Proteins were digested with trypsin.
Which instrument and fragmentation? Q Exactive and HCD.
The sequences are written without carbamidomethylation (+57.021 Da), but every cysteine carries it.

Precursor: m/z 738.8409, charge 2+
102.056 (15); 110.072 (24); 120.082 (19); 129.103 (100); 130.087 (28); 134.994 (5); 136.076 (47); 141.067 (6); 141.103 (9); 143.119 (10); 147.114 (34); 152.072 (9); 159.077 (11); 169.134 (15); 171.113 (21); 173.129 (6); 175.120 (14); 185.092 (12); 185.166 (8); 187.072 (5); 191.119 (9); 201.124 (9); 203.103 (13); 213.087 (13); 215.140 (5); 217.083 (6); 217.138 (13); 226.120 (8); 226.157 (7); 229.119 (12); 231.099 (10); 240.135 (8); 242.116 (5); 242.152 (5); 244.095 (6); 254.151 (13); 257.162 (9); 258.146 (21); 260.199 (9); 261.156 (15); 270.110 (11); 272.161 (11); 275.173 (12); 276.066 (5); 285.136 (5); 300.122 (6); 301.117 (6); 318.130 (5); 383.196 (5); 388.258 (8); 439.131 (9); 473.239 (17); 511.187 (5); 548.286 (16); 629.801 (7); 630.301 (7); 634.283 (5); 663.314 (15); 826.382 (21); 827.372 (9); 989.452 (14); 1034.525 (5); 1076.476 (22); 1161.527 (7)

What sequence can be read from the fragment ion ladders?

The precursor appears at m/z 738.8409 with charge 2+; its neutral mass is 1475.667 Da.

From a start of water plus a proton (19.018), the y ions read from the C-terminal end:
y1 147.114: +128.096 = K
y2 275.173: +128.059 = Q
y3 388.258: +113.085 = L/I
y4 548.286: +160.028 = C(+57.02)
y5 663.314: +115.028 = D
y6 826.382: +163.068 = Y
y7 989.452: +163.070 = Y
y8 1076.476: +87.024 = S
Gap from the last y ion to MH+: 400.20 = an unread stretch

The b series goes from the N-terminus, and its starting value is a proton (1.007):
b2 171.113: +170.106 = a mass that would fit A + V, or G + L/I
b3 272.161: +101.048 = T

Given the precursor mass, the b ion at 272.161 and the y ion at 1076.476 break bonds that are 129.04 apart: E

Result: <170.106>TESYYDCLQK, incomplete where a mass is shown. Read L as L or I.

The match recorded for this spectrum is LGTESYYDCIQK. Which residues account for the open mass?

LG weighs 170.106, for the gap of 170.106.
Total: 1475.660 Da calculated, 1475.667 Da from the precursor.

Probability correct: 0.99
Peak annotations:
* 102.056 = imm. E
* 129.103 = y1-H2O+
* 130.087 = y1-NH3+
* 136.076 = imm. Y
* 143.119 = a2+
* 147.114 = y1+
* 171.113 = b2+
* 254.151 = b3-H2O+
* 257.162 = y2-H2O+
* 258.146 = y2-NH3+
* 272.161 = b3+
* 275.173 = y2+
* 300.122 = internal TES-H2O
* 318.130 = internal TES
* 383.196 = b4-H2O+
* 388.258 = y3+
* 439.131 = internal YDC
* 548.286 = y4+
* 663.314 = y5+
* 826.382 = y6+
* 989.452 = y7+
* 1076.476 = y8+